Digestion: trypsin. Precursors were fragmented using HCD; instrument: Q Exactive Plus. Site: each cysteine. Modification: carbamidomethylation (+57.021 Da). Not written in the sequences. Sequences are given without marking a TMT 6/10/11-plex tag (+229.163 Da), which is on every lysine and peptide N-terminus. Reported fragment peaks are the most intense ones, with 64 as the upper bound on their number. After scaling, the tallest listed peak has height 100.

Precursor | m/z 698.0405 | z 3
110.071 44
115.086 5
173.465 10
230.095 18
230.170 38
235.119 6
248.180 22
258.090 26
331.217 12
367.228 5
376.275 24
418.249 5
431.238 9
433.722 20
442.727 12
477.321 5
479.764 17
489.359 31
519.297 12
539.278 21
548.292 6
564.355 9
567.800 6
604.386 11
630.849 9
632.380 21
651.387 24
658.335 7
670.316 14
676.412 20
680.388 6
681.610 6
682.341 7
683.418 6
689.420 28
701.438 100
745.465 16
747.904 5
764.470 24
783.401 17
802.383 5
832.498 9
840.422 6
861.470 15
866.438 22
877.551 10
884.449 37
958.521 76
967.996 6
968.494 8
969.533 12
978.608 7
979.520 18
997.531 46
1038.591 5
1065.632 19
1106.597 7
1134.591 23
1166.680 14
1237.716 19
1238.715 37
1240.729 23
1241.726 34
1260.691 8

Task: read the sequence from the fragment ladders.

Taking the precursor at m/z 698.0405 with its charge of 3+, we get a neutral mass of 2091.100 Da.

y ions, from the C-terminus, starting at water plus a proton (19.018):
y1 376.275: +357.257 = K(+229.16)
y2 489.359: +113.084 = L/I
y3 604.386: +115.027 = D
y4 701.438: +97.052 = P
y5 861.470: +160.032 = C(+57.02)
y6 958.521: +97.051 = P
Delta mass, final y ion to intact peptide (MH+): 1133.59 = an unread stretch

b series from the N-terminal end, starting value H+ (1.007):
b1 367.228: +366.221 = H with the terminal +229.16
b3 539.278: +172.050 = perhaps D + G (order unknown)
b4 670.316: +131.038 = M
b5 783.401: +113.085 = L/I
b6 884.449: +101.048 = T
b7 997.531: +113.082 = L/I
b8 1134.591: +137.060 = H

What the steps support is H(172.050 Da)MLTLHPCPDLK; they leave the rest open. Any L could be I.

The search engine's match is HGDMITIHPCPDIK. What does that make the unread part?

172.050 Da is GD, whose residues add up to 172.048.
Calculated mass 2091.101 Da; observed 2091.100 Da.

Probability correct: 99%
Peaks accounted for:
701.438,y4
958.521,y6
997.531,b7
110.071,imm. H
230.170,tag ion
884.449,b6
489.359,y2
258.090,PC internal
376.275,y1
1134.591,b8
866.438,b6-H2O
539.278,b3
433.722,b6-H2O^2+
979.520,b7-H2O
230.095,PC-CO internal
783.401,b5
479.764,y6^2+
861.470,y5
670.316,b4
442.727,b6^2+
969.533,a7
604.386,y3
431.238,y5^2+
1106.597,a8
235.119,HP internal
548.292,y7^2+
567.800,b8^2+
802.383,b12^2+
367.228,b1
Further peaks fit a co-eluting peptide: TSTILSSTK, 2+, precursor 698.43. Ions: b2 418.249, y2 477.321, b3 519.297, y3 564.355, b4 632.380, y4 651.387, b5 745.465, y5 764.470, b6 832.498, y6 877.551, y7 978.608, y8 1065.632